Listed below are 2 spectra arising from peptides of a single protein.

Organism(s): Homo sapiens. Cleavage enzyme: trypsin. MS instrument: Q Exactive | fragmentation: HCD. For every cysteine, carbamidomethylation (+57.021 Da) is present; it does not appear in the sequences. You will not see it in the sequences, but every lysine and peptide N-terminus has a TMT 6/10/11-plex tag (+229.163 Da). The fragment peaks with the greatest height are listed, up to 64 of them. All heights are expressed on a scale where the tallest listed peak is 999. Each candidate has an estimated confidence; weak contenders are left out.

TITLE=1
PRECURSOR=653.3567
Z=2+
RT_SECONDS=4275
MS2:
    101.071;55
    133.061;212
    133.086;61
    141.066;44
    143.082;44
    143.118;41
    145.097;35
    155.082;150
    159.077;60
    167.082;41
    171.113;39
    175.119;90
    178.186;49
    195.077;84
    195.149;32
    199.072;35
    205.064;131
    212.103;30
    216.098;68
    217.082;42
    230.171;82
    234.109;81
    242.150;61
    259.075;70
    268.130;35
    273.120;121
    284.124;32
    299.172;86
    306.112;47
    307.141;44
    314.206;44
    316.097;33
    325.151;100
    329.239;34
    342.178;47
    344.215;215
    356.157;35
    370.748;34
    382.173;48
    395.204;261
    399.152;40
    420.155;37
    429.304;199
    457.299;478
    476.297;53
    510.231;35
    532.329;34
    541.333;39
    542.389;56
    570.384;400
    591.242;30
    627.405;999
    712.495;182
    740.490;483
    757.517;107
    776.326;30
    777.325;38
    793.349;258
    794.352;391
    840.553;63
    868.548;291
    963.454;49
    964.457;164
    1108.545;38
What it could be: {"NIIGLQM[Oxidation]GTN": 0.99}
Explained peaks:
ion	m/z
b4	627.405
b5	740.490
b2	457.299
b3	570.384
b6	868.548
b1	344.215
y1	133.061
a2	429.304
a5	712.495
int(M[Oxidation]G)	205.064
y3-H2O	273.120
int(GLQ)	299.172
intact tag	230.171
y2	234.109
y2-H2O	216.098
a6	840.553
int(LQ)	242.150
int(GT)	159.077
a3	542.389
immonium Q	101.071
int(M[Oxidation]GT)	306.112
int(GT-H2O)	141.066
y2-NH3	217.082
int(IG-CO)	143.118
int(IG)	171.113
y4-H2O	420.155

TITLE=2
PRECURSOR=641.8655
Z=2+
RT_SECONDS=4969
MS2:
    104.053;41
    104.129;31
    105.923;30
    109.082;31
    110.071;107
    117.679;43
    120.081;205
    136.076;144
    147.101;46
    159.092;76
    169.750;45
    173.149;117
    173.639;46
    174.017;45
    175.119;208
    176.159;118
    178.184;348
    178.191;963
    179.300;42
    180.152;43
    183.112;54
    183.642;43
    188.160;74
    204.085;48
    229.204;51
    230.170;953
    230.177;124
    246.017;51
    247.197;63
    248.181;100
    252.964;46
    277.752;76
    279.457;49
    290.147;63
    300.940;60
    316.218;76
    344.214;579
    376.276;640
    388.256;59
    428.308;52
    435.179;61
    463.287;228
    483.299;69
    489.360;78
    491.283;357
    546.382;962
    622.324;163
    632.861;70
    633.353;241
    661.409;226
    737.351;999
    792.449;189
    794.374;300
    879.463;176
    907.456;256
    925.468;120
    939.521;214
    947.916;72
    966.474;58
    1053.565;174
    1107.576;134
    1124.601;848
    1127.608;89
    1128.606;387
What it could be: {"NFMDGLK": 0.99}
Explained peaks:
ion	m/z
b4	737.351
y3	546.382
intact tag	230.170
y1	376.276
b1	344.214
b2	491.283
b5	794.374
b6	907.456
p-NH3++	633.353
a2	463.287
y4	661.409
y6	939.521
immonium F	120.081
y5	792.449
a6	879.463
b3	622.324
y2	489.360
a1	316.218
p-H2O++	632.861
immonium M	104.053

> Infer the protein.
Calponin-1 (CNN1, P51911).

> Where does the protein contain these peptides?
NFMDGLK (49-55), NIIGLQMGTN (162-171).

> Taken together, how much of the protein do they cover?
17 of its 297 residues (6%).